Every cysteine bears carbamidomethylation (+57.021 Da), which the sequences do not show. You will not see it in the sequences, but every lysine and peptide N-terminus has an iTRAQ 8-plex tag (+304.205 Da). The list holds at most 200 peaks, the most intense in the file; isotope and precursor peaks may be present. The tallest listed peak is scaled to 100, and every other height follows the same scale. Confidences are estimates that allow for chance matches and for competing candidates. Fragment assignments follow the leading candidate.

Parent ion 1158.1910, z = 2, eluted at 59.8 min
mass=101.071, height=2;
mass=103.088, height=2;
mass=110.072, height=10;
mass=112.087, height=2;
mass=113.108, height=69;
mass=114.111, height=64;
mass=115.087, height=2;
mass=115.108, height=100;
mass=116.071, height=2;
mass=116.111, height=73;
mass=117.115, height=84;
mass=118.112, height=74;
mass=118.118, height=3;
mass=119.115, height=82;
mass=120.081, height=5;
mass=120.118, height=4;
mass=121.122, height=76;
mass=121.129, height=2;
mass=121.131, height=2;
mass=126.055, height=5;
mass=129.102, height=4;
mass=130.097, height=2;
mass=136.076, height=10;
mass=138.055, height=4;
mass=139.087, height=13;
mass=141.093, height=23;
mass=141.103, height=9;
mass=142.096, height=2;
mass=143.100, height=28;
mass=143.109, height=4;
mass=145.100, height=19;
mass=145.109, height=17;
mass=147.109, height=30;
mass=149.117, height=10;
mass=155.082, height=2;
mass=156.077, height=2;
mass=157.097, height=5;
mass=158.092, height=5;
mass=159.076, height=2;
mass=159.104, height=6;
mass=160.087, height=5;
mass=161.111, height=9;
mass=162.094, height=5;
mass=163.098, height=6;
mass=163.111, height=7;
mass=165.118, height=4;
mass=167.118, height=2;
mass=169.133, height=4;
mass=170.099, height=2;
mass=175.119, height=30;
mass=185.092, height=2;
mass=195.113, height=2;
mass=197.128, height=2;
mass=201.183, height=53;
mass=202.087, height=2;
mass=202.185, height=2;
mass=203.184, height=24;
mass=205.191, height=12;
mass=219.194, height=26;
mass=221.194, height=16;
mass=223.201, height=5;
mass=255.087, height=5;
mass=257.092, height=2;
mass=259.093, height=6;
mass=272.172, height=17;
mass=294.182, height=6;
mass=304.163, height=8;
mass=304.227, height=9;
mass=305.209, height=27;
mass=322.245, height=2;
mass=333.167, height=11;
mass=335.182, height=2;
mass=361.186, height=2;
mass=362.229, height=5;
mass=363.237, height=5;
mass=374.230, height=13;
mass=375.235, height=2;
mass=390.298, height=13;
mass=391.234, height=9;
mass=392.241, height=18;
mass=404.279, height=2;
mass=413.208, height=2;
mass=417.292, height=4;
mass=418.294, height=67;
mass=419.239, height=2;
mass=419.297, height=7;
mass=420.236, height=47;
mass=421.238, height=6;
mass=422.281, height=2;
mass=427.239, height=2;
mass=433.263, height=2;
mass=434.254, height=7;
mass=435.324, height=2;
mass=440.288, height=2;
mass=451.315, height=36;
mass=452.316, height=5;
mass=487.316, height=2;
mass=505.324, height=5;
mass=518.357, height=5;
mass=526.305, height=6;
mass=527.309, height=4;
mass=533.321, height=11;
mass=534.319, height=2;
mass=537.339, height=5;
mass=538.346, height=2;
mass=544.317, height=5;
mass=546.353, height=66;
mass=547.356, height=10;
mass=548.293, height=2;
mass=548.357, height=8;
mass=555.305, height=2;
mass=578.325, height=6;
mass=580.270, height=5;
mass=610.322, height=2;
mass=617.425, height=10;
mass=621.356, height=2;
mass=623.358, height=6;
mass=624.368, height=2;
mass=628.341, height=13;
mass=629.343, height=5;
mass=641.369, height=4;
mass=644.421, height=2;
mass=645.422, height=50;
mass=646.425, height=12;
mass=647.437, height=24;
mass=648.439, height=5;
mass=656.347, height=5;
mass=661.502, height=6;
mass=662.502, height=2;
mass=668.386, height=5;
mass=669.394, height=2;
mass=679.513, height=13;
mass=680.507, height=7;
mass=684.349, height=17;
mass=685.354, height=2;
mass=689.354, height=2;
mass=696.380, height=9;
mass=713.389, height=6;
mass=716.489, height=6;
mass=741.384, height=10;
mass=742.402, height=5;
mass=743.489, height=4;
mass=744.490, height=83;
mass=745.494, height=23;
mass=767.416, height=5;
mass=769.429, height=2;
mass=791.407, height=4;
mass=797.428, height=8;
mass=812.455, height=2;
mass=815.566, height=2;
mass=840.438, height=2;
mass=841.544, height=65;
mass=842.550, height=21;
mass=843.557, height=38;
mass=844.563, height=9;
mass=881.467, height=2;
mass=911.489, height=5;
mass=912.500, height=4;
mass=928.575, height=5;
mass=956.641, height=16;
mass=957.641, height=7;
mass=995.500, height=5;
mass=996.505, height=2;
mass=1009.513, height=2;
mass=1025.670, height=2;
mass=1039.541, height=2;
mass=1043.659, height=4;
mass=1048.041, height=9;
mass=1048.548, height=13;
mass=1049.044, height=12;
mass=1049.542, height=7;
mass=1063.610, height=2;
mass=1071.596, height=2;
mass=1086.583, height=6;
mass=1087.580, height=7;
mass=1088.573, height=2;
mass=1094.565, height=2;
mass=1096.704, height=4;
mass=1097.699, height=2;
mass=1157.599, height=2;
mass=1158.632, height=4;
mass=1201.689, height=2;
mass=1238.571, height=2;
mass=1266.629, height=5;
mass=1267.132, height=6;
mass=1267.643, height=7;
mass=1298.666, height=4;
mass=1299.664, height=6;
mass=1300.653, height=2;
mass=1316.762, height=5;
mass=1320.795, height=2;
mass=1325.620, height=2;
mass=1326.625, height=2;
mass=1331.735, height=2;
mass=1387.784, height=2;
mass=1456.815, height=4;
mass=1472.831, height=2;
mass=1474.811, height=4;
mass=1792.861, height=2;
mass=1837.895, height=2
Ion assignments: y1 +K = 451.32 | y3 +PV = 647.44 | y5 +PP = 841.54 | y6 +S = 928.58 | y12 = 1472.83 | b1 +I = 418.29 | b2 +Q = 546.35 | b3 +V = 645.42 | b4 +V = 744.49 | b5 +V = 843.56 | b6 +L = 956.64 | b10 = 1316.76 | y10-17^2 = 628.34 | b7-18 = 1025.67 | b8-18 = 1096.70 | b12-18 = 1456.82 | a1 = 390.30 | a2 = 518.36 | a3 = 617.43 | a4 = 716.49 | a5 = 815.57 | int PPV = 294.18 | int PPPV = 391.23 | immonium Q = 101.07 | whole tag = 305.21 | reporter ion = 113.11 | reporter ion = 114.11 | reporter ion = 115.11 | reporter ion = 116.11 | reporter ion = 117.12 | reporter ion = 118.11 | reporter ion = 118.12 | reporter ion = 119.12 | reporter ion = 120.12 | reporter ion = 121.12 | b1 isotope = 419.30 | y1 isotope = 452.32 | b2 isotope = 547.36 | b3 isotope = 646.43 | y3 isotope = 648.44 | b4 isotope = 745.49 | y5 isotope = 842.55 | b5 isotope = 844.56 | b6 isotope = 957.64 | b8-18 isotope = 1097.70
Leading candidate: IQVVVLSASDASPPPVK
Estimated probability: 99%
Molecular formula: C91[13C]14H179N25[15N]2O30
Precursor error: -2.0 ppm
Share of listed intensity explained: 57%
Cleavages seen: 11 of 16

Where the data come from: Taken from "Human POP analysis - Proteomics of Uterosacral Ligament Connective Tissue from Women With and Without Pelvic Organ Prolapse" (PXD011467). Source species: Homo sapiens. Sample details: material: uterosacral ligament connective tissue. Enzyme used for proteolysis: trypsin. The instrument was Q Exactive.